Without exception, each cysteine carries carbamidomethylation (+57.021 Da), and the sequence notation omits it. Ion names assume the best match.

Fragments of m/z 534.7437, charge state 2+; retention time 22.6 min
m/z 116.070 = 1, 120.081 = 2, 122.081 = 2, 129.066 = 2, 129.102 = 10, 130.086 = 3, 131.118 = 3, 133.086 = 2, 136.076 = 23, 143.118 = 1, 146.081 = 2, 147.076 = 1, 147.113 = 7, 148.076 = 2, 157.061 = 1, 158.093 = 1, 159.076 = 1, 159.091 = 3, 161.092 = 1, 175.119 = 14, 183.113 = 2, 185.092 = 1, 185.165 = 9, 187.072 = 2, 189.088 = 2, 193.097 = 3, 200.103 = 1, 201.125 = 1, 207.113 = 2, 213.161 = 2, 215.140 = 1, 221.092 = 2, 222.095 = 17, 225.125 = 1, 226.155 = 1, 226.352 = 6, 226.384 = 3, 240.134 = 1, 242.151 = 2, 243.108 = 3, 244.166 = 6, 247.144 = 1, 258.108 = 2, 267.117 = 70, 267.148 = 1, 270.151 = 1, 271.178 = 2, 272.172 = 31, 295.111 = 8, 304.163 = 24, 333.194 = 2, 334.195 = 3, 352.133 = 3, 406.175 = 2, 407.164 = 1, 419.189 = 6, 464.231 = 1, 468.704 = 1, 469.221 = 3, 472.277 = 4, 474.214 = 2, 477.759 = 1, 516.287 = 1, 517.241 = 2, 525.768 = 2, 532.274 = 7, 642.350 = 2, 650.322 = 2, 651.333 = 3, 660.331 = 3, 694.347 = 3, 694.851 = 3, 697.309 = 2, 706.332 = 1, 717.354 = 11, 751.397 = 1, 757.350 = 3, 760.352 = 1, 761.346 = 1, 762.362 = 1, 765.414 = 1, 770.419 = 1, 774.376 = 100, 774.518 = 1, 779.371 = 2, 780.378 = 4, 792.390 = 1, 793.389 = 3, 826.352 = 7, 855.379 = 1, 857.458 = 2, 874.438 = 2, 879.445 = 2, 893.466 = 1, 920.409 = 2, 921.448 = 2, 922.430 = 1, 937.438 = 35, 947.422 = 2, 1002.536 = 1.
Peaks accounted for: 175.12 [y1 +R], 304.16 [y2 +E], 419.19 [y3 +D], 532.27 [y4 +I], 660.33 [y5 +Q], 717.35 [y6 +G], 774.38 [y7 +G], 937.44 [y8 +Y], 469.22 [y8++], 295.11 [b2 +MY], 352.13 [b3 +G], 158.09 [y1-NH3], 757.35 [y7-NH3], 920.41 [y8-NH3], 267.12 [a2], 193.10 [YG-CO internal], 221.09 [YG internal], 242.15 [QI internal], 243.11 [GGQ internal], 406.18 [YGGQ internal], 136.08 [Y immonium]
Rank 1: MYGGQIDER (high)
Modifications: none
Formula: C44H69N13O16S
Monoisotopic mass: 1067.4706 Da
Mass error: +2.1 ppm
Share of listed intensity explained: 60%
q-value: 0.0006
Protein's organism: Homo sapiens
Neutral mass: 1067.473 Da

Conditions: Sample species: Homo sapiens. Conditions of this sample: strain: MCF7; material: cells; extract: pan-14-3-3 immunoprecipitation. Protease for the digest: trypsin. Instrument = Orbitrap Exploris 480; fragmentation = HCD.